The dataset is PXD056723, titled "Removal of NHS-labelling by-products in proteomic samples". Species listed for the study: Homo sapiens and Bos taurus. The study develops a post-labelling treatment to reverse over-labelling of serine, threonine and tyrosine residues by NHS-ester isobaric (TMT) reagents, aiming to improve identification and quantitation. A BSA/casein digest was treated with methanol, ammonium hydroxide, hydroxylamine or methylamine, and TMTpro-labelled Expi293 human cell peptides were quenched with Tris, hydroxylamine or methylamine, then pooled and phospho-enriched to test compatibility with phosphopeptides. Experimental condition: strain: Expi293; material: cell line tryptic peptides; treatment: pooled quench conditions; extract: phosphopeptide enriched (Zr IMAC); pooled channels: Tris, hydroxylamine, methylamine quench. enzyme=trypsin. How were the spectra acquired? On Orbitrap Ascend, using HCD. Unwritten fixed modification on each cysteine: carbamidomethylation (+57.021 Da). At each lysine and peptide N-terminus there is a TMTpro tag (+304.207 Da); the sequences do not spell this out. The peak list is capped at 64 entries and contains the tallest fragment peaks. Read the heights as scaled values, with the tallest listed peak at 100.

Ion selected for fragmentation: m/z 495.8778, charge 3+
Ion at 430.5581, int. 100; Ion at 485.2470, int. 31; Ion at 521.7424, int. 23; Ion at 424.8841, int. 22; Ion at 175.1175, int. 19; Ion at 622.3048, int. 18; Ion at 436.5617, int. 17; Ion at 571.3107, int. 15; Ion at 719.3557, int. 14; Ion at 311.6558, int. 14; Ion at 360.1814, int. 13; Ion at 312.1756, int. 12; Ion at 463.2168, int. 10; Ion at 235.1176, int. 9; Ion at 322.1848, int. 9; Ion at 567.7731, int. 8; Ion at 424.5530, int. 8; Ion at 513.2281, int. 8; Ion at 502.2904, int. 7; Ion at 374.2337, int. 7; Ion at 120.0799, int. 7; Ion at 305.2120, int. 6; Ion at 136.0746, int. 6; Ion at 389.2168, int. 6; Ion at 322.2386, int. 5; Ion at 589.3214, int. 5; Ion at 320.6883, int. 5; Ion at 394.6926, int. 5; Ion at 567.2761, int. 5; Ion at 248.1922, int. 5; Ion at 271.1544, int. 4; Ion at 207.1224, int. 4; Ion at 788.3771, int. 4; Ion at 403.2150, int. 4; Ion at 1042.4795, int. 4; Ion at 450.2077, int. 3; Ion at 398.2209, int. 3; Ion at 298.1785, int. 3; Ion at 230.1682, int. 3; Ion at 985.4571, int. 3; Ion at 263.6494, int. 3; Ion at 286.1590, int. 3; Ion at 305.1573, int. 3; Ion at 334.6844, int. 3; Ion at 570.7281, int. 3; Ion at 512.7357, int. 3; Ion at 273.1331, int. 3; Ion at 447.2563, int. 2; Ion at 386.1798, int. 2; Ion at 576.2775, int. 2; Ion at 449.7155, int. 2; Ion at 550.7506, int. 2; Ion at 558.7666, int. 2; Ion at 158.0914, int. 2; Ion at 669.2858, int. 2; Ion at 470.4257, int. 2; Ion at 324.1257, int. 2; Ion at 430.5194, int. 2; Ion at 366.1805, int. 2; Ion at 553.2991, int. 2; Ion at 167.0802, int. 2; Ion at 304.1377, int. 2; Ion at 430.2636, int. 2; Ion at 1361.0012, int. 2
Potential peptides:
- S[+79.9663]QS[+79.9663]PHYFR [99%]
Modified residues: phosphorylation on S1 and phosphorylation on S3 | Calculated monoisotopic mass: 1484.6175 Da | Mass error: -4.0 ppm | Explained intensity: 34% | Bond coverage: 5 of 7 | Order not shown by the fragments: S1-S3
Ions assigned: [(120.08, "imm(F)"), (136.07, "imm(Y)"), (158.09, "y1-NH3"), (175.12, "y1"), (305.16, "y2-NH3"), (305.21, "whole tag"), (311.66, "y4++"), (322.18, "y2"), (360.18, "y5++"), (394.69, "y6-H3PO4++"), (463.22, "precursor-H3PO4+++"), (485.25, "y3"), (502.29, "b2-H3PO4"), (622.30, "y4"), (669.29, "b3-H3PO4"), (719.36, "y5"), (788.38, "y6-H3PO4")]